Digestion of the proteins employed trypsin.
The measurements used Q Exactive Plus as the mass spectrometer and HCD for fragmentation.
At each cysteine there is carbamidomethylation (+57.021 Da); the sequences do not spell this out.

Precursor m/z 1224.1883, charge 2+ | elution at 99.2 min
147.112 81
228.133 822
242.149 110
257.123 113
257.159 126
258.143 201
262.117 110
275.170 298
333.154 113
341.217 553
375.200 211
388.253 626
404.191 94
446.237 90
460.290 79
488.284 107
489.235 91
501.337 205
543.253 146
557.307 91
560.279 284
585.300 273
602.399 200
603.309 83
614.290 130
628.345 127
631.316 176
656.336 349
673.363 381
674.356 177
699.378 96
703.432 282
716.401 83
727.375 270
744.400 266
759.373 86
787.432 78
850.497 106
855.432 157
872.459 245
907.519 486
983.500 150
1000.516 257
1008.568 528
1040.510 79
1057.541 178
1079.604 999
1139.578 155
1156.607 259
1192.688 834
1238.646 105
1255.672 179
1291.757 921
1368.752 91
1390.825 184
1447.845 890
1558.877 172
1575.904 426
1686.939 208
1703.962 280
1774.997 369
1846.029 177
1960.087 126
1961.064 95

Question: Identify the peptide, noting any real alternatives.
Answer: INIFNAAQQGVVIATGFTTIIQK (0.99)

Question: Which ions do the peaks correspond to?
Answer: 1079.604: y10, 1291.757: y12, 1447.845: y14, 1192.688: y11, 228.133: b2, 388.253: y3, 341.217: b3, 1008.568: y9, 907.519: y8, 1575.904: y15, 673.363: b6, 1774.997: y17, 656.336: b6-NH3, 275.170: y2, 703.432: y6, 1703.962: y16, 585.300: b5-NH3, 727.375: b7-NH3, 744.400: b7, 1156.607: b11, 1000.516: b9, 872.459: b8, 375.200: internal-NIF, 1686.939: y16-NH3, 501.337: y4, 258.143: y2-NH3, 1390.825: y13, 1255.672: b12, 1057.541: b10, 1846.029: y18, 1558.877: y15-NH3, 855.432: b8-NH3, 1139.578: b11-NH3, 257.159: y2-H2O, 1960.087: y19, 257.123: internal-QQ, 333.154: internal-FNA, 242.149: internal-IQ, 262.117: internal-FN, 488.284: b4, 850.497: y7, 1238.646: b12-NH3, 404.191: internal-FNAA, 1368.752: b13, 446.237: internal-IFNA, 716.401: a7, 147.112: y1, 460.290: a4, 1040.510: b10-NH3

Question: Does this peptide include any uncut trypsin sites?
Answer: No.

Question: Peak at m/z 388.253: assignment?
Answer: The ion y3 gives the peak at m/z 388.253; it corresponds to the last 3 residues (IQK), charge 1+.

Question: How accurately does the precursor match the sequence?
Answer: Since the calculated m/z is 1224.1865, the error works out to +1.5 ppm.

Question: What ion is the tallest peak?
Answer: The peak at m/z 1079.604 is the ion y10, which here means the last 10 residues (ATGFTTIIQK), charge 1+.